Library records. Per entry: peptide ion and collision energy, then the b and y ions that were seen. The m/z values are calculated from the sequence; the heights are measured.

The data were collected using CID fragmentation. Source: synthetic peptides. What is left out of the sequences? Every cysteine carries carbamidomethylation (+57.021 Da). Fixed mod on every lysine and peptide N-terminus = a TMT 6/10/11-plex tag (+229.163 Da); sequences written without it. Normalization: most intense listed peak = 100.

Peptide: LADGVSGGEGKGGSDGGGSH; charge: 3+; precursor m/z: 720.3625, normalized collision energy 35
	m/z 243.109 ab 2 label y2+
	m/z 343.254 ab 4 label b1+
	m/z 357.152 ab 2 label y4+
	m/z 414.291 ab 25 label b2+
	m/z 529.318 ab 43 label b3+
	m/z 544.270 ab 3 label y10++
	m/z 572.781 ab 17 label y11++
	m/z 586.340 ab 6 label b4+
	m/z 616.232 ab 4 label y7+
	m/z 637.302 ab 3 label y12++
	m/z 665.813 ab 6 label y13++
	m/z 673.254 ab 2 label y8+
	m/z 685.408 ab 14 label b5+
	m/z 694.324 ab 9 label y14++
	m/z 730.275 ab 5 label y9+
	m/z 737.840 ab 13 label y15++
	m/z 743.917 ab 3 label b12++
	m/z 772.440 ab 14 label b6+
	m/z 787.374 ab 1 label y16++
	m/z 815.944 ab 49 label b14++
	m/z 829.462 ab 2 label b7+
	m/z 873.398 ab 100 label y18++
	m/z 886.483 ab 3 label b8+
	m/z 901.968 ab 7 label b16++
	m/z 908.917 ab 6 label y19++
	m/z 930.479 ab 12 label b17++
	m/z 958.989 ab 23 label b18++
	m/z 1002.505 ab 42 label b19++
	m/z 1015.526 ab 11 label b9+
	m/z 1072.547 ab 2 label b10+

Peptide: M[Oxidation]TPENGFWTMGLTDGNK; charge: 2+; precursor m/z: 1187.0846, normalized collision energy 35
	m/z 376.276 ab 6 label y1+
	m/z 377.206 ab 6 label b1+
	m/z 478.253 ab 5 label b2+
	m/z 490.319 ab 2 label y2+
	m/z 547.340 ab 100 label y3+
	m/z 662.367 ab 9 label y4+
	m/z 704.349 ab 3 label b4+
	m/z 749.882 ab 1 label y11++
	m/z 763.415 ab 20 label y5+
	m/z 818.392 ab 4 label b5+
	m/z 835.414 ab 5 label y13++
	m/z 875.413 ab 4 label b6+
	m/z 876.499 ab 9 label y6+
	m/z 933.520 ab 35 label y7+
	m/z 948.462 ab 12 label y15++
	m/z 998.985 ab 7 label y16++
	m/z 1022.481 ab 12 label b7+
	m/z 1064.561 ab 22 label y8+
	m/z 1165.608 ab 38 label y9+
	m/z 1208.561 ab 6 label b8+
	m/z 1309.608 ab 3 label b9+
	m/z 1351.688 ab 21 label y10+
	m/z 1440.649 ab 8 label b10+
	m/z 1497.670 ab 1 label b11+
	m/z 1498.756 ab 5 label y11+
	m/z 1555.778 ab 14 label y12+
	m/z 1610.754 ab 8 label b12+
	m/z 1669.821 ab 12 label y13+
	m/z 1711.802 ab 2 label b13+
	m/z 1826.829 ab 27 label b14+
	m/z 1895.916 ab 24 label y15+
	m/z 1996.964 ab 8 label y16+
	m/z 1997.893 ab 5 label b16+

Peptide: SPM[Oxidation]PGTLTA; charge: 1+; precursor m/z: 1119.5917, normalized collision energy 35
	m/z 317.202 ab 2 label b1+
	m/z 414.255 ab 2 label b2+
	m/z 559.309 ab 72 label y6+
	m/z 561.290 ab 42 label b3+
	m/z 658.343 ab 1 label b4+
	m/z 706.344 ab 2 label y7+
	m/z 715.365 ab 5 label b5+
	m/z 803.397 ab 100 label y8+
	m/z 816.412 ab 26 label b6+
	m/z 929.496 ab 74 label b7+
	m/z 1030.544 ab 67 label b8+

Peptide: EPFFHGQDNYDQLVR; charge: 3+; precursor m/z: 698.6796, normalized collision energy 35
	m/z 274.187 ab 4 label y2+
	m/z 359.213 ab 19 label b1+
	m/z 387.271 ab 4 label y3+
	m/z 444.234 ab 40 label b5++
	m/z 456.266 ab 3 label b2+
	m/z 472.745 ab 33 label b6++
	m/z 511.749 ab 2 label y8++
	m/z 515.330 ab 48 label y4+
	m/z 536.774 ab 34 label b7++
	m/z 575.778 ab 6 label y9++
	m/z 594.288 ab 55 label b8++
	m/z 603.334 ab 28 label b3+
	m/z 604.289 ab 13 label y10++
	m/z 630.357 ab 16 label y5+
	m/z 651.309 ab 27 label b9++
	m/z 672.818 ab 25 label y11++
	m/z 732.841 ab 16 label b10++
	m/z 746.352 ab 4 label y12++
	m/z 750.402 ab 100 label b4+
	m/z 790.354 ab 40 label b11++
	m/z 793.420 ab 17 label y6+
	m/z 819.887 ab 2 label y13++
	m/z 854.384 ab 26 label b12++
	m/z 868.413 ab 27 label y14++
	m/z 887.461 ab 23 label b5+
	m/z 907.463 ab 41 label y7+
	m/z 910.926 ab 29 label b13++
	m/z 944.483 ab 4 label b6+
	m/z 960.460 ab 12 label b14++
	m/z 1022.490 ab 31 label y8+
	m/z 1150.549 ab 12 label y9+
	m/z 1207.570 ab 55 label y10+
	m/z 1344.629 ab 3 label y11+

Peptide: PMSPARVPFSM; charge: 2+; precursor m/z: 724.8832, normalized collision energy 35
	m/z 237.090 ab 5 label y2+
	m/z 384.159 ab 2 label y3+
	m/z 435.247 ab 90 label b6++
	m/z 458.263 ab 38 label b2+
	m/z 481.212 ab 26 label y4+
	m/z 484.781 ab 21 label b7++
	m/z 533.307 ab 10 label b8++
	m/z 545.295 ab 67 label b3+
	m/z 561.775 ab 2 label y10++
	m/z 580.280 ab 12 label y5+
	m/z 606.842 ab 48 label b9++
	m/z 642.348 ab 21 label b4+
	m/z 650.358 ab 100 label b10++
	m/z 713.385 ab 14 label b5+
	m/z 736.381 ab 5 label y6+
	m/z 807.418 ab 5 label y7+
	m/z 869.486 ab 19 label b6+
	m/z 904.471 ab 81 label y8+
	m/z 968.555 ab 21 label b7+
	m/z 991.503 ab 50 label y9+
	m/z 1122.543 ab 19 label y10+
	m/z 1212.676 ab 5 label b9+

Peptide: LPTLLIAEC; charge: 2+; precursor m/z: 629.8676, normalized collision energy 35
	m/z 179.048 ab 7 label y1+
	m/z 308.091 ab 27 label y2+
	m/z 343.254 ab 10 label b1+
	m/z 379.128 ab 57 label y3+
	m/z 440.307 ab 1 label b2+
	m/z 492.212 ab 22 label y4+
	m/z 541.355 ab 69 label b3+
	m/z 605.296 ab 10 label y5+
	m/z 654.439 ab 8 label b4+
	m/z 718.380 ab 2 label y6+
	m/z 767.523 ab 28 label b5+
	m/z 819.428 ab 1 label y7+
	m/z 880.607 ab 100 label b6+
	m/z 916.481 ab 5 label y8+
	m/z 951.644 ab 47 label b7+
	m/z 1080.687 ab 50 label b8+

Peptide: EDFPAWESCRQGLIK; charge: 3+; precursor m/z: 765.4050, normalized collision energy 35
	m/z 301.726 ab 1 label y3++
	m/z 359.213 ab 8 label b1+
	m/z 376.276 ab 25 label y1+
	m/z 472.316 ab 4 label y6++
	m/z 474.240 ab 58 label b2+
	m/z 489.360 ab 17 label y2+
	m/z 602.444 ab 6 label y3+
	m/z 621.308 ab 14 label b3+
	m/z 659.465 ab 16 label y4+
	m/z 660.369 ab 8 label y9++
	m/z 718.361 ab 5 label b4+
	m/z 753.408 ab 7 label y10++
	m/z 754.346 ab 7 label b10++
	m/z 787.524 ab 7 label y5+
	m/z 788.927 ab 7 label y11++
	m/z 789.398 ab 15 label b5+
	m/z 818.375 ab 3 label b11++
	m/z 837.453 ab 34 label y12++
	m/z 846.885 ab 3 label b12++
	m/z 903.428 ab 20 label b13++
	m/z 910.988 ab 100 label y13++
	m/z 943.625 ab 3 label y6+
	m/z 959.970 ab 20 label b14++
	m/z 968.501 ab 17 label y14++
	m/z 975.477 ab 11 label b6+
	m/z 1103.656 ab 2 label y7+
	m/z 1104.520 ab 13 label b7+
	m/z 1191.552 ab 4 label b8+

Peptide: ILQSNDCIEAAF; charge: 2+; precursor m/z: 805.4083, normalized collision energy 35
	m/z 343.254 ab 40 label b1+
	m/z 437.203 ab 20 label y4+
	m/z 456.338 ab 60 label b2+
	m/z 584.397 ab 100 label b3+
	m/z 785.472 ab 40 label b5+
	m/z 900.499 ab 20 label b6+
	m/z 939.388 ab 20 label y8+
	m/z 1060.529 ab 60 label b7+
	m/z 1173.614 ab 80 label b8+
	m/z 1302.656 ab 60 label b9+